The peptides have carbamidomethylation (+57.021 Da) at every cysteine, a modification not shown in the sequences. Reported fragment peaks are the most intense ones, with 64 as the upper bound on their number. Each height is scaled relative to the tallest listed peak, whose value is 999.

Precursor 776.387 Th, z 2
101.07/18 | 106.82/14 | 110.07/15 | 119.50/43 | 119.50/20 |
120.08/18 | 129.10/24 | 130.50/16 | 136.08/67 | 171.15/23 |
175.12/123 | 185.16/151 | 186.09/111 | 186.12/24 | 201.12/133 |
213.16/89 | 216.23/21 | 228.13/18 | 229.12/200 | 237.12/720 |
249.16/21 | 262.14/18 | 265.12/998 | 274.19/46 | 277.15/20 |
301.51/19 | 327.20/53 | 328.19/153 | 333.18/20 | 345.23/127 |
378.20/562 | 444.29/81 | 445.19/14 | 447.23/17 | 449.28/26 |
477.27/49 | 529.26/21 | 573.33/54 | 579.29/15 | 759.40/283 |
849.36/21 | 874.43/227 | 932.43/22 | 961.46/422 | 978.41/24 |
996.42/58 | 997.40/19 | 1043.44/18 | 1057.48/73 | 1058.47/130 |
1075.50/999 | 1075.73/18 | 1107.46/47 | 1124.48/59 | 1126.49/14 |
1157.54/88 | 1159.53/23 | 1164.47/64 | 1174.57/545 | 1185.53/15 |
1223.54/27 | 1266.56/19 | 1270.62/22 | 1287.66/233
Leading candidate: TYLVNSDGEEVAVR [confident, 99%]
PTMs: none
Theoretical neutral mass: 1550.7577 Da
Share of listed intensity explained: 85%
Protein match: Lamin-B2 (LMNB2, P14732)
Protein's organism: Gallus gallus
Observed mass: 1550.759 Da
Peak annotations: y1+ at 175.12; y2+ at 274.19; y3+ at 345.23; y4+ at 444.29; y5+ at 573.33; y7+ at 759.40; y8+ at 874.43; y9+ at 961.46; y10+ at 1075.50; y11+ at 1174.57; y12+ at 1287.66; b2+ at 265.12; b3+ at 378.20; b4+ at 477.27; y10-NH3+ at 1058.47; y11-NH3+ at 1157.54; y12-NH3+ at 1270.62; a2+ at 237.12; a4+ at 449.28; int LV-CO at 185.16; int EV-CO at 201.12; int LV at 213.16; int EV at 229.12; int YL-CO at 249.16; int YL at 277.15; int LVN at 327.20; imm Y at 136.08

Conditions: The digesting enzyme was trypsin. The instrument in this experiment was Q Exactive; ions were fragmented by HCD.